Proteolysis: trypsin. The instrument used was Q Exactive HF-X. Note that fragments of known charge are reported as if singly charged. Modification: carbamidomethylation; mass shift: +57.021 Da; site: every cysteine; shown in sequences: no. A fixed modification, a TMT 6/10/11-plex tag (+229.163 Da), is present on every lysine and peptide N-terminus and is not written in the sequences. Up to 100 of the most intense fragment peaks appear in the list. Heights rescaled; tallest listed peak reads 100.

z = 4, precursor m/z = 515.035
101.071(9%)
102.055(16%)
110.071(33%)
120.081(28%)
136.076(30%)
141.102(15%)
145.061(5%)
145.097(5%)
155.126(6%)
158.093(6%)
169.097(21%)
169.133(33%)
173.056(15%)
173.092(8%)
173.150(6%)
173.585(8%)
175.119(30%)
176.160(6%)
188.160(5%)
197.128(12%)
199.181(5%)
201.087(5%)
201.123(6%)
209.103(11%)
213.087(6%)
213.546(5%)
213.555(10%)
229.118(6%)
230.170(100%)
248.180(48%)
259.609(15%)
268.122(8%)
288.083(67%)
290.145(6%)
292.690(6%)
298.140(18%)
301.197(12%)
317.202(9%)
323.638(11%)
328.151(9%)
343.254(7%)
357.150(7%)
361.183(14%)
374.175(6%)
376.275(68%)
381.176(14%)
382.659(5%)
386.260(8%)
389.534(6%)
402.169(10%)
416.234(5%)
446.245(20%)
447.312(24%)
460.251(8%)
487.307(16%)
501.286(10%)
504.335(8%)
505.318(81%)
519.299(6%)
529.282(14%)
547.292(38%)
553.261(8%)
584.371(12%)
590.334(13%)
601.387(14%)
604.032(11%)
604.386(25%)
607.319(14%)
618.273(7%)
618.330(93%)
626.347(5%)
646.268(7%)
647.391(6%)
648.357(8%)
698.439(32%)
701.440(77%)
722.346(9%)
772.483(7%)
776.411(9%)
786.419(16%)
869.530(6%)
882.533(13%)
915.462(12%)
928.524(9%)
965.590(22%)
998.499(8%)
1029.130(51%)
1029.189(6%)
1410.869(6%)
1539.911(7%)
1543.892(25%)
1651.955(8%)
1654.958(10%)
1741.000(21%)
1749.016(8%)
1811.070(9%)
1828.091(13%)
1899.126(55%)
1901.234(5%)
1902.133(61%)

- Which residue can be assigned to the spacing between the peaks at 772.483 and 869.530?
  The spacing of 97.047 matches proline (P), whose residue mass is 97.053.

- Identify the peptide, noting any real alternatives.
  SETAPAETATPAPVEK
Est. probability: 99%

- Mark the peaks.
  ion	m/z
intact tag	230.17
b4+	618.33
y2+	505.32
y4+	701.44
y1+	376.28
b3+	547.29
y3+	604.39
b2+	446.25
internal PAE	298.14
y2-H2O+	487.31
E immonium	102.06
b6+	786.42
b3-H2O+	529.28
a4+	590.33
b7+	915.46
b1+	317.20
b8-H2O+	998.50
y5+	772.48
a3+	519.30
y6+	869.53

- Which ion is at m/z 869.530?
  m/z 869.530 is y6+: the last 6 residues (PAPVEK), charge 1+.